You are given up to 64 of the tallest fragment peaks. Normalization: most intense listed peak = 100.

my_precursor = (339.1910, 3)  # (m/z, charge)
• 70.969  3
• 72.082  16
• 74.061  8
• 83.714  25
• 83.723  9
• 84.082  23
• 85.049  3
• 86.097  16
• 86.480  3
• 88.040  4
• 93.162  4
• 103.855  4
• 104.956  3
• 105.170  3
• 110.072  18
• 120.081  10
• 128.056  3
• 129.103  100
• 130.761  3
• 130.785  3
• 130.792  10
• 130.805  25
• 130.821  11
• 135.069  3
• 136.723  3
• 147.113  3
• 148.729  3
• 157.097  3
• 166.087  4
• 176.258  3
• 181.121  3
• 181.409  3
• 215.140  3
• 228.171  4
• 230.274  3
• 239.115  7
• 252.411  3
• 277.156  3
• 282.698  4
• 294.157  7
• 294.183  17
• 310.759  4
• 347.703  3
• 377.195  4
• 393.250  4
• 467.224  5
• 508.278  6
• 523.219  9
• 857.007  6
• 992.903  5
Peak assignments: 166.087 is y1, 294.183 is y2, 393.250 is y3, 157.097 is b2, 294.157 is b3, 277.156 is y2-NH3, 377.195 is b4-H2O, 129.103 is a2, 215.140 is int TI, 228.171 is int VK, 239.115 is int HT, 467.224 is int HTID, 72.082 is immonium V, 74.061 is immonium T, 84.082 is immonium K-NH3, 86.097 is immonium L/I, 88.040 is immonium D, 110.072 is immonium H, 120.081 is immonium F
ID: GVHTIDVKF
Reliability: 99%
Alternatives: none close
PTMs: none
Molecular formula: C47H74N12O13
Calculated mass: 1014.5498 Da
Precursor error: +1.3 ppm
Share of listed intensity explained: 59%
Bond coverage: 5 of 8
Protein: Filamin-B (FLNB, O75369)
Stretches of unproven order: G1-V2, T4-D6

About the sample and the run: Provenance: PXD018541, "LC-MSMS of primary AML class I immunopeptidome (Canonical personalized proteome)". Origin (species): Homo sapiens. The study sought tumor-specific antigens for an anti-leukemia vaccine by deep profiling of MHC class I-presented peptides from primary acute myeloid leukemia samples of 19 patients. Immunopeptidomes were searched against personalized canonical proteomes derived from each patient's RNA sequencing. One patient sample was expanded as a xenograft tumor in immunodeficient mice. Experimental condition: material: leukemic blasts; clinical group: acute myeloid leukemia; extract: MHC class I peptides. Keep in mind that nobody digested this sample with a protease before measuring it. The instrument used was Q Exactive HF.